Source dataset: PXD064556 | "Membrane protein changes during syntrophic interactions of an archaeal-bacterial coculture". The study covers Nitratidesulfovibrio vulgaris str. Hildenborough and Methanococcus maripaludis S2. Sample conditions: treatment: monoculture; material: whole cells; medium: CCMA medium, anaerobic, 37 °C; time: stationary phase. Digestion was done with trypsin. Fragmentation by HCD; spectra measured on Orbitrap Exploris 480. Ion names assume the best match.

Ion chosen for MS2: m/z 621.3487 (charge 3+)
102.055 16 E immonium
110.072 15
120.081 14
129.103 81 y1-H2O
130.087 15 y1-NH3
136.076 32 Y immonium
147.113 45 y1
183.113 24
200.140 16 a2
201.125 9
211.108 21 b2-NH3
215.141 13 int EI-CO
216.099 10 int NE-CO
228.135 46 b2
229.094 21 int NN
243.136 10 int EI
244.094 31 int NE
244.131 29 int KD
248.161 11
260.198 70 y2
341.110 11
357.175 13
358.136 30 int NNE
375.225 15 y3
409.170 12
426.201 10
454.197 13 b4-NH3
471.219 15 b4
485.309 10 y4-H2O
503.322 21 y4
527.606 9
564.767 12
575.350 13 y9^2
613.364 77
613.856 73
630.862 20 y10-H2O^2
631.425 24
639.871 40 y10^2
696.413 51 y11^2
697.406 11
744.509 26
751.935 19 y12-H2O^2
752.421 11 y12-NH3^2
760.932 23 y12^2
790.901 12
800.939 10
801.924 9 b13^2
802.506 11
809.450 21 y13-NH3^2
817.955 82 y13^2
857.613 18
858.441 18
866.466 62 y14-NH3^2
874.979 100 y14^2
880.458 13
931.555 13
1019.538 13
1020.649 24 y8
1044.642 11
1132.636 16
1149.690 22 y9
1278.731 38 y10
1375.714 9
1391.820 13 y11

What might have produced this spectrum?
* INNEIEEYLLKKDLK: 99%